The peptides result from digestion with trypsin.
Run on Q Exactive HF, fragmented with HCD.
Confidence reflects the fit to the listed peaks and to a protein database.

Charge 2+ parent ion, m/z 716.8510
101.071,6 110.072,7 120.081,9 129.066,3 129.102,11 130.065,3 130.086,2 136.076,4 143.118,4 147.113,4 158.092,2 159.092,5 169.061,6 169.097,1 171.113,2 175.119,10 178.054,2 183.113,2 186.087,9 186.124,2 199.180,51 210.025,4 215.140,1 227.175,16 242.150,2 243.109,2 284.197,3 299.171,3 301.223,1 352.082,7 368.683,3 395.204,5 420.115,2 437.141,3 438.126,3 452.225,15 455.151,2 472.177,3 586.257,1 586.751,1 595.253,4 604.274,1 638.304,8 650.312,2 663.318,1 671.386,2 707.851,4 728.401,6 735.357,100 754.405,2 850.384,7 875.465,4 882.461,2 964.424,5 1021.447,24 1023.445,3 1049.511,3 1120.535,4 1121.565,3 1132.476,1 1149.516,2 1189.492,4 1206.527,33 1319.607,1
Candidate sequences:
#1 LIGQGNDPWGGYR (0.99)
Modified residues: none; Chemical formula: C64H93N19O19; Precursor error: -1.4 ppm; Intensity explained: 73%; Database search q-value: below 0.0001; Precursor neutral mass: 1431.687 Da
Peak labels: 101.071 is immonium Q, 136.076 is immonium Y, 143.118 is IG-28 internal, 158.092 is y1-17, 159.092 is immonium W, 171.113 is IG internal, 175.119 is y1, 186.087 is GQ internal, 199.180 is a2, 227.175 is b2, 243.109 is GQG internal, 284.197 is b3, 299.171 is IGQ internal, 395.204 is y3, 452.225 is y4, 595.253 is y11-17^2, 638.304 is y5, 707.851 is prec-18^2, 735.357 is y6, 850.384 is y7, 964.424 is y8, 1021.447 is y9, 1132.476 is y10-17, 1149.516 is y10, 1189.492 is y11-17, 1206.527 is y11, 1319.607 is y12